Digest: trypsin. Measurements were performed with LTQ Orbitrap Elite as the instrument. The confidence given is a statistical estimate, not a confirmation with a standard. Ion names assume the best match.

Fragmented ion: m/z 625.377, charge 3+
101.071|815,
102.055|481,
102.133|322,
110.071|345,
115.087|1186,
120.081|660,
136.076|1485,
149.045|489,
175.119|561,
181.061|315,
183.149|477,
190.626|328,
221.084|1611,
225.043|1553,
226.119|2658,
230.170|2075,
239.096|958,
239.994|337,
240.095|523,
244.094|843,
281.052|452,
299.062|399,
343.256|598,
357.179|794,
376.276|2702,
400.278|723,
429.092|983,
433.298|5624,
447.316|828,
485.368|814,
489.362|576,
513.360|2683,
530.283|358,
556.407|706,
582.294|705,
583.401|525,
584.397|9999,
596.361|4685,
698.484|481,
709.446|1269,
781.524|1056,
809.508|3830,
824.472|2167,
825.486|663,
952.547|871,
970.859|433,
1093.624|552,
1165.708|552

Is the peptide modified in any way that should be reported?
Yes, this peptide has a TMT 6/10/11-plex tag on the N-terminus and a TMT 6/10/11-plex tag on K13.

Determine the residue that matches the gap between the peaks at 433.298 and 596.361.
The difference is 163.063, which corresponds to tyrosine (Y), residue mass 163.063.

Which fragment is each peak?
y1 at 376.276, y2 at 433.298, y3 at 596.361, y4 at 709.446, y5 at 824.472, b1 at 343.256, b2 at 400.278, b3 at 513.360, b4 at 584.397, b6 at 809.508, a3 at 485.368, internal PQ at 226.119, internal QD at 244.094, internal IQD at 357.179, Q immonium at 101.071, Y immonium at 136.076, cleaved tag at 230.170

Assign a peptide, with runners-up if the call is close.
[TMT6plex]-LGLAPQIQDLYGK[TMT6plex]
Confidence: secure, 99%

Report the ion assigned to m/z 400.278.
m/z 400.278 is assigned as b2, that is, the first 2 residues (LG), charge 1+.